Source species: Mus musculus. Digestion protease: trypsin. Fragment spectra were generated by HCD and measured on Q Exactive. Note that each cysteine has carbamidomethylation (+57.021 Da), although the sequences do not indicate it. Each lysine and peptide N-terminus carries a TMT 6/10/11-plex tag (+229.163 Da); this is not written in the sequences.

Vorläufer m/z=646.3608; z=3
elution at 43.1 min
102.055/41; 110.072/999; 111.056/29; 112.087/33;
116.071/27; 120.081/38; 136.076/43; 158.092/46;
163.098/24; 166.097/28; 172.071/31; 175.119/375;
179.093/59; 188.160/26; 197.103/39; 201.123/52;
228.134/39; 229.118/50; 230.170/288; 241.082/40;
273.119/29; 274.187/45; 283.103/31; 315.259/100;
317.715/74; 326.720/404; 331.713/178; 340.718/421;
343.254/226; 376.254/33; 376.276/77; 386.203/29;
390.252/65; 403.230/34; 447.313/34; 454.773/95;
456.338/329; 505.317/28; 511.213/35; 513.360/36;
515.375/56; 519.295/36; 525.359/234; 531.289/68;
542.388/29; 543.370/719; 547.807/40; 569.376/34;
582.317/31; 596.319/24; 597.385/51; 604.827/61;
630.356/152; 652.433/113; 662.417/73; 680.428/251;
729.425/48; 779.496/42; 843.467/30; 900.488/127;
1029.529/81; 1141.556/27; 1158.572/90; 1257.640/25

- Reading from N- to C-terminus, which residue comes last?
  R, that is, arginine.

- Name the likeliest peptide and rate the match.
  ILSHVEEGNVVQLDR - 99%

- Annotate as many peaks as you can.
  110.07 -> H immonium, 543.37 -> b3, 340.72 -> b4++, 175.12 -> y1, 456.34 -> b2, 230.17 -> intact tag, 680.43 -> b4, 525.36 -> b3-H2O, 343.25 -> b1, 331.71 -> b4-H2O++, 630.36 -> y5, 900.49 -> y8, 652.43 -> a4, 315.26 -> a1, 454.77 -> b6++, 1158.57 -> y10, 1029.53 -> y9, 662.42 -> b4-H2O, 531.29 -> y4, 390.25 -> b5++, 604.83 -> b9++, 515.38 -> a3, 201.12 -> internal LS, 229.12 -> internal VE, 729.43 -> y6, 158.09 -> y1-NH3, 779.50 -> b5, 102.06 -> E immonium, 547.81 -> b8++, 228.13 -> internal VQ, 519.30 -> b7++, 403.23 -> y3, 112.09 -> R-NH3 immonium, 172.07 -> internal GN, 843.47 -> y7, 273.12 -> y2-NH3, 386.20 -> y3-NH3, 1141.56 -> y10-NH3, 1257.64 -> y11, 596.32 -> b9-NH3++

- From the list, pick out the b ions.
  b1, b2, b3, b4, b5, b6, b7, b8 and b9.

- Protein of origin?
  Diacylglycerol kinase zeta (Dgkz, Q80UP3), residues 405 to 419.

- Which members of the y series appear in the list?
  y1, y3, y4, y5, y6, y7, y8, y9, y10 and y11.

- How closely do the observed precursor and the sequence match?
  Computed m/z 646.3600, giving +1.3 ppm error.